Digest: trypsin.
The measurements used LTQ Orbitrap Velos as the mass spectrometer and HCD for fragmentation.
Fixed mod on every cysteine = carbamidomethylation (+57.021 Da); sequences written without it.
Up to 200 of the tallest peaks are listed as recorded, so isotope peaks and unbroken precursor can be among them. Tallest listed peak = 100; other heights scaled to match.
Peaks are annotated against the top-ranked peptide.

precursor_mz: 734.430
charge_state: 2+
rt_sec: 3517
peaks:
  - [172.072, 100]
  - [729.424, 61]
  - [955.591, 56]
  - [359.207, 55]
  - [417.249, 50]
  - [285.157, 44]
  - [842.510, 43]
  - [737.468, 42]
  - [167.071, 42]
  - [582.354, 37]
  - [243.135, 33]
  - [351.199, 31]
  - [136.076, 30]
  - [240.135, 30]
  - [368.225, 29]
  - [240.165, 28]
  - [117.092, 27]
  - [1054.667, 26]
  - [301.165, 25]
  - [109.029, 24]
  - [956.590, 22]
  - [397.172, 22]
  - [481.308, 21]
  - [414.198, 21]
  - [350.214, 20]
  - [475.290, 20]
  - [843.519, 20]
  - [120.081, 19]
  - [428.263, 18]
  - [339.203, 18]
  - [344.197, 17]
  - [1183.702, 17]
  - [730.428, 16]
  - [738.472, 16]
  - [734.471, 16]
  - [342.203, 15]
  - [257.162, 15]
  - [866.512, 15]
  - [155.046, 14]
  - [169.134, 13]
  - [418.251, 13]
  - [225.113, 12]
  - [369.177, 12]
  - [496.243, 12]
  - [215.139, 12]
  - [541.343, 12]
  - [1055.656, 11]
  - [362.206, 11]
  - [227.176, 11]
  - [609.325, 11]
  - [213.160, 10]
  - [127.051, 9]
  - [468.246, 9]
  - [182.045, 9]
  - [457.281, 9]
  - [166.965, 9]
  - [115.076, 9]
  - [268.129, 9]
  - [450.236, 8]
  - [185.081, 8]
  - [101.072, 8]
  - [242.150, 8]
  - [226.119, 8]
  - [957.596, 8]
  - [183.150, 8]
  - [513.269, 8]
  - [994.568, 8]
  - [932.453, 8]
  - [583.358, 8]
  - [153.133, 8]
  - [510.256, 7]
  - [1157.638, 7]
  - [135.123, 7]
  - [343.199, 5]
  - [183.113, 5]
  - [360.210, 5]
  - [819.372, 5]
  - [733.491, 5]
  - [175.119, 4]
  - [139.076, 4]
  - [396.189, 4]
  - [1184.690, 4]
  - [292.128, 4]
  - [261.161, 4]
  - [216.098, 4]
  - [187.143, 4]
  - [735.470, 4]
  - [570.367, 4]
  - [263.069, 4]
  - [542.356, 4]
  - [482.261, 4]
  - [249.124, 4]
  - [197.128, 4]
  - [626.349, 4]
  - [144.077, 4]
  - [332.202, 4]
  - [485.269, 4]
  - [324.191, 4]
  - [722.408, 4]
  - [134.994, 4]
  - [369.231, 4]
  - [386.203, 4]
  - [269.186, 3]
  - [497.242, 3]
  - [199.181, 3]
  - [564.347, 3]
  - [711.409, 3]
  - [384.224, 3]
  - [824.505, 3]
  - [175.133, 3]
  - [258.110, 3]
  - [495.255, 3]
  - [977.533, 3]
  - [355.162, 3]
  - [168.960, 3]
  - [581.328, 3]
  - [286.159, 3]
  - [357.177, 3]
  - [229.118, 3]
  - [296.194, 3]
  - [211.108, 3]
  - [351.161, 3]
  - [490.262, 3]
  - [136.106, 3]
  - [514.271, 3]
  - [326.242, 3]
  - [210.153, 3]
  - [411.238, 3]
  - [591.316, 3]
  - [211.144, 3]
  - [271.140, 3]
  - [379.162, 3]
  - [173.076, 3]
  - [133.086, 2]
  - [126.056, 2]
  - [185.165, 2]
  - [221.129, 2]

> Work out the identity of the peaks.
- b2, 172.072
- y6, 729.424
- y8, 955.591
- b3, 285.157
- y7, 842.510
- y5, 582.354
- LE internal, 243.135
- y3-NH3, 351.199
- y3, 368.225
- y2, 240.165
- y9, 1054.667
- y8 M+1, 956.590
- b4-NH3, 397.172
- y4, 481.308
- b4, 414.198
- y3-H2O, 350.214
- LLFT internal, 475.290
- y7 M+1, 843.519
- Imm-F, 120.081
- LFT-H2O internal, 344.197
- y10, 1183.702
- y6 M+1, 730.428
- LEV internal, 342.203
- a3, 257.162
- b2-NH3, 155.046
- b5-NH3, 496.243
- TI internal, 215.139
- LFT internal, 362.206
- LL internal, 227.176
- b6-NH3, 609.325
- VL internal, 213.160
- b3-NH3, 268.129
- Imm-Q, 101.072
- IQ internal, 242.150
- y8 M+2, 957.596
- b5, 513.269
- y5 M+1, 583.358
- y1, 153.133
- y1-H2O, 135.123
- TIQ internal, 343.199
- b4-H2O, 396.189
- LF internal, 261.161
- QS internal, 216.098
- TI-CO internal, 187.143
- FT internal, 249.124
- TI-H2O internal, 197.128
- b6, 626.349
- a2, 144.077
- a5, 485.269
- LEV-H2O internal, 324.191
- b7-NH3, 722.408
- y3 M+1, 369.231
- a4, 386.203
- b5-NH3 M+1, 497.242
- LL-CO internal, 199.181
- y5-H2O, 564.347
- y6-H2O, 711.409
- y7-H2O, 824.505
- b5-H2O, 495.255
- b3 M+1, 286.159
- NLE internal, 357.177
- EV internal, 229.118
- EV-H2O internal, 211.108
- y1-NH3, 136.106
- b5 M+1, 514.271
- VLL internal, 326.242
- b2 M+1, 173.076
- VL-CO internal, 185.165
- FT-CO internal, 221.129

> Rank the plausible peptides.
  GNLEVLLFTIQSK(+6), probability 0.99

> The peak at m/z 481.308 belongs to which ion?
That peak, m/z 481.308, is y4: the last 4 residues (IQSK), charge 1+.

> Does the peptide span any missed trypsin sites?
Zero missed sites.